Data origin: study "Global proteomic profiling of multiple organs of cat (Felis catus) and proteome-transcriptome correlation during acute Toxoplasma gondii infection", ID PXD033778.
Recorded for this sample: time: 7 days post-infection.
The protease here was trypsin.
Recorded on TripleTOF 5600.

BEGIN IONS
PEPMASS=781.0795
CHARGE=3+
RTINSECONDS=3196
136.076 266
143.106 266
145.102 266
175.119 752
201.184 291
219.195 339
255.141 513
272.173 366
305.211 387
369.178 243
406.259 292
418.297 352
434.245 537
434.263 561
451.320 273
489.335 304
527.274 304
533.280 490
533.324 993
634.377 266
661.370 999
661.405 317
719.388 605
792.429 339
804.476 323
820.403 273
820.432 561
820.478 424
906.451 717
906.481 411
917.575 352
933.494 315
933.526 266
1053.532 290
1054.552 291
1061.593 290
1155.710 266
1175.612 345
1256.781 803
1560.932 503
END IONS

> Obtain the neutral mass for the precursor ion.
2340.217 Da, obtained as 3 × (m/z − 1.00728).

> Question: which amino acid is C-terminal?
It is arginine (R).

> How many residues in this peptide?
Residues: 17.

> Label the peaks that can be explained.
175.119 -> y1, 272.173 -> y2, 533.280 -> y4, 719.388 -> y6, 820.432 -> y7, 933.526 -> y8, 1061.593 -> y9, 1175.612 -> y10, 434.263 -> b1, 533.324 -> b2, 661.370 -> b3, 792.429 -> b4, 906.451 -> b5, 1053.532 -> b6, 255.141 -> y2-NH3, 406.259 -> a1, 305.211 -> whole tag

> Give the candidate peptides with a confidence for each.
1) [+304.2054]-EVQMNFLNQLTSVFNPR (0.99)

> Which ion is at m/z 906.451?
The peak at m/z 906.451 comes from b5, that is, the first 5 residues (EVQMN), charge 1+.

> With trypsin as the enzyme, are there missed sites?
No, none.

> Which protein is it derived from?
UBR-type domain-containing protein (UBR4, A0ABI7ZK53), residues 288 to 304.